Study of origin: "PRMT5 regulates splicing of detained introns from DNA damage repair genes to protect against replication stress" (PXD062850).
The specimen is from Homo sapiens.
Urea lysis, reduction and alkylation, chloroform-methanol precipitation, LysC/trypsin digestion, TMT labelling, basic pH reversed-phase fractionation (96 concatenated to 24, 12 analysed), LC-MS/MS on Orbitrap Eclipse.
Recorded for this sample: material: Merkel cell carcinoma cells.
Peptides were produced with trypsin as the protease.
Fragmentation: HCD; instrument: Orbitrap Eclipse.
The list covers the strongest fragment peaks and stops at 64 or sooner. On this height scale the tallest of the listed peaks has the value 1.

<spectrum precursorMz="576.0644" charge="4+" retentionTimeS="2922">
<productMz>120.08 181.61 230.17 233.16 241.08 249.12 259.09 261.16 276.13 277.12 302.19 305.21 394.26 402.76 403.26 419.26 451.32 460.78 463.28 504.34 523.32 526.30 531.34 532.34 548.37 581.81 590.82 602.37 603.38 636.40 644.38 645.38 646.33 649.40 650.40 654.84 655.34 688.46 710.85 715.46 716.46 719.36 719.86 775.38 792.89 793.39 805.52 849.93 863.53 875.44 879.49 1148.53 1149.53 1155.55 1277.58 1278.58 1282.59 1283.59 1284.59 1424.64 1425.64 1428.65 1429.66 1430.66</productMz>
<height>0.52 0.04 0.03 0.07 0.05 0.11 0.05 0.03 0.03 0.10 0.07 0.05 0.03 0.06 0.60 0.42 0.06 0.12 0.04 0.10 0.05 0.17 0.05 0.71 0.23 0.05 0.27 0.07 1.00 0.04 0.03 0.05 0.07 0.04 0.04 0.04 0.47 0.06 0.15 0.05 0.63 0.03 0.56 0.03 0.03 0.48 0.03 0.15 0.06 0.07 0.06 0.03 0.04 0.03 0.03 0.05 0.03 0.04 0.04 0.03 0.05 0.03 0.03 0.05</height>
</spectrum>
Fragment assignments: 120.08 = imm. F, 233.16 = int(LF-28), 241.08 = int(EE-18), 249.12 = int(FE-28), 259.09 = int(EE), 261.16 = int(LF), 277.12 = int(FE), 305.21 = tag ion, 394.26 = y4-18(2+), 403.26 = y4(2+), 419.26 = b1, 451.32 = y1, 460.78 = y5(2+), 504.34 = a2, 526.30 = y6(2+), 532.34 = b2, 548.37 = y2, 581.81 = y7-18(2+), 590.82 = y7(2+), 603.38 = b3, 646.33 = y8-18(2+), 655.34 = y8(2+), 688.46 = a4, 710.85 = y9-18(2+), 716.46 = b4, 719.86 = y9(2+), 793.39 = y10(2+), 805.52 = y4, 849.93 = y11(2+), 863.53 = b5
Shortlist:
1. [+304.2071]-NLALFEEEMDTRPK[+304.2071] 99%
PTMs: a TMTpro tag on the N-terminus and a TMTpro tag on K14
Chemical formula: C89[13C]14H167N21[15N]4O31S
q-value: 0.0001
Protein: Solute carrier family 12 member 6 (SLC12A6, Q9UHW9)
Position in protein: 132-145
Organism: Homo sapiens
Precursor neutral mass: 2300.228 Da
Residues whose order the peaks leave open: T11-R12